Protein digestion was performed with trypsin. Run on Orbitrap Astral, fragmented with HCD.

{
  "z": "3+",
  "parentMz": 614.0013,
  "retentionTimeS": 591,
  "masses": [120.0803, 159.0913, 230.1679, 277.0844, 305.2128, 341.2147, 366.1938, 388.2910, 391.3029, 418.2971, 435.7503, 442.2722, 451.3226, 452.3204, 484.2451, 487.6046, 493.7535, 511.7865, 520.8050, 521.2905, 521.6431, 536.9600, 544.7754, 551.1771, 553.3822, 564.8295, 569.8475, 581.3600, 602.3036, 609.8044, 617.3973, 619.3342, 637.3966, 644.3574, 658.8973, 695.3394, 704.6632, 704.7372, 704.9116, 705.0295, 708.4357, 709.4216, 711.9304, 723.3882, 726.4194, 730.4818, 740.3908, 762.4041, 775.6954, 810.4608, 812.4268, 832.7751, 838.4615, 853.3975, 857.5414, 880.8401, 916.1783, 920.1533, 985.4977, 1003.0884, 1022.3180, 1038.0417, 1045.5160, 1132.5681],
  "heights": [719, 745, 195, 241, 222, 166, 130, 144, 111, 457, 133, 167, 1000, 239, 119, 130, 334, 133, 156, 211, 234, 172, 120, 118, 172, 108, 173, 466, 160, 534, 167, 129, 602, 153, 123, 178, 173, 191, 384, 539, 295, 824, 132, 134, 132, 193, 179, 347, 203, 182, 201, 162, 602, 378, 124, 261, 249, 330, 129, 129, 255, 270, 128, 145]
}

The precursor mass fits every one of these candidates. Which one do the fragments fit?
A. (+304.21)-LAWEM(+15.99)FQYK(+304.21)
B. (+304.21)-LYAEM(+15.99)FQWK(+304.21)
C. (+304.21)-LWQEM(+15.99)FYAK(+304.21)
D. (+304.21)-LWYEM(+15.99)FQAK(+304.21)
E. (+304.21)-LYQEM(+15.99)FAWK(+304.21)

E.

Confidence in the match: 99%
Ion assignments: 451.3226 y1 | 709.4216 b3 | 159.0913 imm(W) | 120.0803 imm(F) | 637.3966 y2 | 838.4615 b4 | 581.3600 b2 | 418.2971 b1 | 708.4357 y3 | 305.2128 intact tag | 1132.5681 b6 | 985.4977 b5